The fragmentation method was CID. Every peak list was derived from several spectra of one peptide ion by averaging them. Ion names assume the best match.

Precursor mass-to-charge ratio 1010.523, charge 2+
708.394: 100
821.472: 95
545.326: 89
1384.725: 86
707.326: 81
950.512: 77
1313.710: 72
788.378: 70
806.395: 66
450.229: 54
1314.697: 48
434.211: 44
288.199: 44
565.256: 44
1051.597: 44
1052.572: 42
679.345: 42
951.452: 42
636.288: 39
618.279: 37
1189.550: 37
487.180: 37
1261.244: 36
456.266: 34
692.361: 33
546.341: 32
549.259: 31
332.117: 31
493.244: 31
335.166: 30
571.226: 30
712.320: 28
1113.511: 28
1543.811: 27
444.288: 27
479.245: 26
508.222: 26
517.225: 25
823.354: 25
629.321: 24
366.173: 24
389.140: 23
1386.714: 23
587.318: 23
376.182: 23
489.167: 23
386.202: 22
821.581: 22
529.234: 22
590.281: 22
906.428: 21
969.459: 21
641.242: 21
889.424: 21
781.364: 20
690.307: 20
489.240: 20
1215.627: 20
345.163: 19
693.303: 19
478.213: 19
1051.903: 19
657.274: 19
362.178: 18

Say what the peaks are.
288.199 → y2
444.288 → y4
450.229 → a5
478.213 → b5
545.326 → y5
565.256 → b6
618.279 → b7-H2O
636.288 → b7
707.326 → b8
708.394 → y6
788.378 → b9-H2O
806.395 → b9
821.472 → y7
950.512 → y8
951.452 → b10-H2O
969.459 → b10
1313.710 → y11
1314.697 → y11+i
1384.725 → y12

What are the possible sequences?
GYSGLSAAVYTEIYTGVLR [0.99]

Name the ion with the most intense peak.
Ion y6 is the peak at m/z 708.394: the last 6 residues (YTGVLR), charge 1+.

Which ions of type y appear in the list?
y2, y4, y5, y6, y7, y8, y11 and y12.

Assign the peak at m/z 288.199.
Identity of m/z 288.199: y2 - the last 2 residues (LR), charge 1+.

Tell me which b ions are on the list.
b5, b6, b7, b8, b9 and b10.